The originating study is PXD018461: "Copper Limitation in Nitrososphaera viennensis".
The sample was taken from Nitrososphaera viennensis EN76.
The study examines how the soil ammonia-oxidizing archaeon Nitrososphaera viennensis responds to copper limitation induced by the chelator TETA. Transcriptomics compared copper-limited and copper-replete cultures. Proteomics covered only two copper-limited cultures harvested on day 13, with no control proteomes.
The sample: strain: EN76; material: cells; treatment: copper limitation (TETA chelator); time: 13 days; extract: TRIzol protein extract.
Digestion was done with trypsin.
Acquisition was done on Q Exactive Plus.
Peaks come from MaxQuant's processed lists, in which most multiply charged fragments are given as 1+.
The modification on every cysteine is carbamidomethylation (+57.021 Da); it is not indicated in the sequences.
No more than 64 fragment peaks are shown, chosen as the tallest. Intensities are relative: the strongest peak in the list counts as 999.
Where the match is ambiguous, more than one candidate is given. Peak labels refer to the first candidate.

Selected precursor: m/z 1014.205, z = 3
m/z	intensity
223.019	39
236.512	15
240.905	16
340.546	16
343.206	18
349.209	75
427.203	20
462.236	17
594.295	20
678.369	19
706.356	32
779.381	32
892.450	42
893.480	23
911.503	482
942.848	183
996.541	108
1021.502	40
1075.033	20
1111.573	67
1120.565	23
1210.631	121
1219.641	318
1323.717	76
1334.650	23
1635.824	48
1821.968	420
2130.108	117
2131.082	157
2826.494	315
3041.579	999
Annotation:
y5: 594.295
y7 +AN: 779.381
y8 +L: 892.450
y9 +E: 1021.502
y10 +V: 1120.565
y11 +V: 1219.641
y12 +D: 1334.650
y15 +GLM: 1635.824
y20: 2130.108
y26: 2826.494
b8: 911.503
b17: 1821.968
b8-H2O: 893.480
Peptide matches:
1. VDGIVRRDPNLAVGLMDVVELANGQAYR, probable, 90%
Elemental formula: C131H218N40O41S; Matched intensity: 49%; Cleavages seen: 10 of 27; Source protein: Small ribosomal subunit protein eS4 (rps4e, A0A060HNA0); Position in protein: 73-100; Neutral mass: 3039.593 Da; Stretches of unproven order: V1-D2, G3-D8, P9-V13, G14-M16, A22-N23, G24-R28